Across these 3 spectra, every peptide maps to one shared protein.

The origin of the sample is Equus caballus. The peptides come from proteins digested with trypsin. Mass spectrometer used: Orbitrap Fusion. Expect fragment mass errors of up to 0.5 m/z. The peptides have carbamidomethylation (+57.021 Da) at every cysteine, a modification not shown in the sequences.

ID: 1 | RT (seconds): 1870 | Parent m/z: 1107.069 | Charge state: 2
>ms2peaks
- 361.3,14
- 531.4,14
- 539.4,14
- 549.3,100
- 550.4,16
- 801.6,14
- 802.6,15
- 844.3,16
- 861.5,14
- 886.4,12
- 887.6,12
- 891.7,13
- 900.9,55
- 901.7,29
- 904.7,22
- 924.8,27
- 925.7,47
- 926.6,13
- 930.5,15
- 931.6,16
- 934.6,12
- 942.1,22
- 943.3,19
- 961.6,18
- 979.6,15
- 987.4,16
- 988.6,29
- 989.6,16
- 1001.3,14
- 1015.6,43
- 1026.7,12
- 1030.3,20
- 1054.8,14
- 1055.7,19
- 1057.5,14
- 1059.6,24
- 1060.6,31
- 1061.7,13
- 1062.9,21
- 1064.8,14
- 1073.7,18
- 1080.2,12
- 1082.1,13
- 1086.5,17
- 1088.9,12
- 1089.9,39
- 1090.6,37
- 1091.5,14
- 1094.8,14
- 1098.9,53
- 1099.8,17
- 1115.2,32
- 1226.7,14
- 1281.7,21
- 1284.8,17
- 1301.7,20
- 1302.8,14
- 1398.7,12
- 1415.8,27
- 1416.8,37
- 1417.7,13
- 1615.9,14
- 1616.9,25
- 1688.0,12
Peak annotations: y2 +WR at 361.3, y6 at 801.6, y7 +E at 930.5, y8 +E at 1059.6, y10 +NK at 1301.7, y11 +N at 1415.8, y13 +SI at 1615.9, y14^2 +A at 844.3, y15^2 +L at 900.9, b11 at 1026.7, y11-17 at 1398.7, precursor-17^2 at 1098.9, y10 isotope at 1302.8
Peptide: ALGGDLASINNKEEQQAIWR 0.99

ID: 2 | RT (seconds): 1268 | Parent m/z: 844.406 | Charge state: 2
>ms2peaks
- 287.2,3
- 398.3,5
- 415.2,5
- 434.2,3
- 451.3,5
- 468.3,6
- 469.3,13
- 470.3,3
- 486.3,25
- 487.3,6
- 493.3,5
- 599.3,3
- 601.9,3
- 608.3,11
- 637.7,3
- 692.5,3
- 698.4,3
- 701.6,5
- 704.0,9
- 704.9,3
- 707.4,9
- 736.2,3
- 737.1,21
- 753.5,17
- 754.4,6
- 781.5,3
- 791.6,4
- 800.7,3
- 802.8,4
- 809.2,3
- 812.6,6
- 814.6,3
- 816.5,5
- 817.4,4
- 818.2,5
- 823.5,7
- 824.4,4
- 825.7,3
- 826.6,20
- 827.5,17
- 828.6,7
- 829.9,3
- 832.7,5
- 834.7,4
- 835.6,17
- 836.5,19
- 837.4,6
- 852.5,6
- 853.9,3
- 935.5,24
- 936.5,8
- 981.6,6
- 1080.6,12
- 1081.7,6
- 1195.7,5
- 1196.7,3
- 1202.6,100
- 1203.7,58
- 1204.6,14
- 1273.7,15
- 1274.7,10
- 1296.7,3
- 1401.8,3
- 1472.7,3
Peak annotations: y4 at 493.3, y5 +D at 608.3, y6 +V at 707.4, y7 +E at 836.5, y8 +V at 935.5, y11 +PGI at 1202.6, y11^2 at 601.9, y12 +A at 1273.7, y13 +Q at 1401.8, y14 +A at 1472.7, y14^2 at 737.1, b3 +SQA at 287.2, b4 +Q at 415.2, b5 +A at 486.3, b8 +PGI at 753.5, b9 +V at 852.5, b10 +E at 981.6, b11 +V at 1080.6, b12 +D at 1195.7, b13 +T at 1296.7, b4-17 at 398.3, b5-17 at 469.3, precursor-18^2 at 835.6, b5-17 isotope at 470.3, b5 isotope at 487.3, b8 isotope at 754.4, y7 isotope at 837.4, y8 isotope at 936.5, b11 isotope at 1081.7, b12 isotope at 1196.7, y11 isotope at 1203.7, y12 isotope at 1274.7
Peptide: SQAQAPGIVEVDTGCR 0.99

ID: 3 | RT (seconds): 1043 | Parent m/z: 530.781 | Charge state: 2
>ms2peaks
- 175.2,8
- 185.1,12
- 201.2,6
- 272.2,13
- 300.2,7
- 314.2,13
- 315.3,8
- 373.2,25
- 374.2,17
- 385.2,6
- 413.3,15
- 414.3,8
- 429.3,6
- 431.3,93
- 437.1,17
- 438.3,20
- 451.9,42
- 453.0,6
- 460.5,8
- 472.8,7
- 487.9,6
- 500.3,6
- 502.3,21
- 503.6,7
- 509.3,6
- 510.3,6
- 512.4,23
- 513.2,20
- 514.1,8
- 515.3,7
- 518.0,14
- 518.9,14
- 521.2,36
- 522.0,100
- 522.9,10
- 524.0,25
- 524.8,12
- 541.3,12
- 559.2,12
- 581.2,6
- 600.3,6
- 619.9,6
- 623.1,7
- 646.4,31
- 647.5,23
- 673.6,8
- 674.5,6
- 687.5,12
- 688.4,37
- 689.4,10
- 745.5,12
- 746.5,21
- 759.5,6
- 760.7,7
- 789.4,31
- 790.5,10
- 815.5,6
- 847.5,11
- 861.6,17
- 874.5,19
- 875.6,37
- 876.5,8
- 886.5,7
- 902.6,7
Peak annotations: y1 +R at 175.2, y4 +QQA at 502.3, y5 +W at 688.4, y6 +T at 789.4, y7 +L at 902.6, y7^2 at 451.9, b3 +SAL at 272.2, b4 +T at 373.2, b6 +WQ at 687.5, b7 +Q at 815.5, b8 +A at 886.5, b5-18 at 541.3, precursor-18^2 at 522.0, y5 isotope at 689.4, y6 isotope at 790.5
Peptide: SALTWQQAR 0.99

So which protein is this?
Macrophage mannose receptor 1 (MRC1, A0A3Q2KUR5).

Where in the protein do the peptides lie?
SALTWQQAR (236-244), SQAQAPGIVEVDTGCR (489-504), ALGGDLASINNKEEQQAIWR (681-700).

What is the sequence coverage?
In residues: 45 of 1454, or 3%.